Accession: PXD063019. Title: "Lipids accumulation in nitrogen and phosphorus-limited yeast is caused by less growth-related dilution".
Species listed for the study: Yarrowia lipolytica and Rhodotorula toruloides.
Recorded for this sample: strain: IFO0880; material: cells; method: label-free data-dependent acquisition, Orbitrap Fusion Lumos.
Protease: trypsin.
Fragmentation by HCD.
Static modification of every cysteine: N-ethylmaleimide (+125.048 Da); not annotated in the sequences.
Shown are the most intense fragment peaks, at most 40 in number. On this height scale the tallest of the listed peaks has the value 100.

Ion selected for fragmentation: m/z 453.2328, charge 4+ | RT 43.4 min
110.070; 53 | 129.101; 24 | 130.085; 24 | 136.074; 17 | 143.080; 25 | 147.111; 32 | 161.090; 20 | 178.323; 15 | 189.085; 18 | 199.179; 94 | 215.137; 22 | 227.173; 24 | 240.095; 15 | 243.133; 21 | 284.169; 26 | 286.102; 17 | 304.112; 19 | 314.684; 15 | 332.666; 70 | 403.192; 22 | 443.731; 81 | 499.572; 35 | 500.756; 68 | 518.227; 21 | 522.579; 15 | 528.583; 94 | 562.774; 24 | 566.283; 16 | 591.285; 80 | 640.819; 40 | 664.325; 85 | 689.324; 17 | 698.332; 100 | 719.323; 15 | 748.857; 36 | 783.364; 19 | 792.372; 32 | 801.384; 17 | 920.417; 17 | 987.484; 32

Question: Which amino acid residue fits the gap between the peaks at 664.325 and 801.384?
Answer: Gap 137.059: histidine (H), residue mass 137.059.

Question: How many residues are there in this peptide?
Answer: The peptide has 17 residues.

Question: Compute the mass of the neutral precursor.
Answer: Taking the proton mass 1.00728 off the m/z and then multiplying by 4 gives 1808.902 Da.

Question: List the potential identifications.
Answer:
- LLSTDVGHSVHPGFTDK, secure, 99%

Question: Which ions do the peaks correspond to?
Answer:
  147.111 y1
  664.325 y6
  332.666 y6++
  801.384 y7
  987.484 y9
  562.774 y10++
  591.285 y11++
  640.819 y12++
  698.332 y13++
  748.857 y14++
  499.572 y14+++
  792.372 y15++
  528.583 y15+++
  566.283 y16+++
  227.173 b2
  129.101 y1-H2O
  130.085 y1-NH3
  689.324 y13-H2O++
  199.179 a2
  161.090 internal ST-CO
  189.085 internal ST
  286.102 internal STD-H2O
  304.112 internal STD
  403.192 internal PGFT
  110.070 imm H

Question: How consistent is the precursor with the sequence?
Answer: Compared with the calculated m/z (453.2337), the error amounts to -2.0 ppm.

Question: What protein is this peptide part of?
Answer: aspartyl aminopeptidase (RHTO0S_25e01178g, A0A061BMU6, Rhodotorula toruloides), residues 363 to 379 (shared; other genes: 3).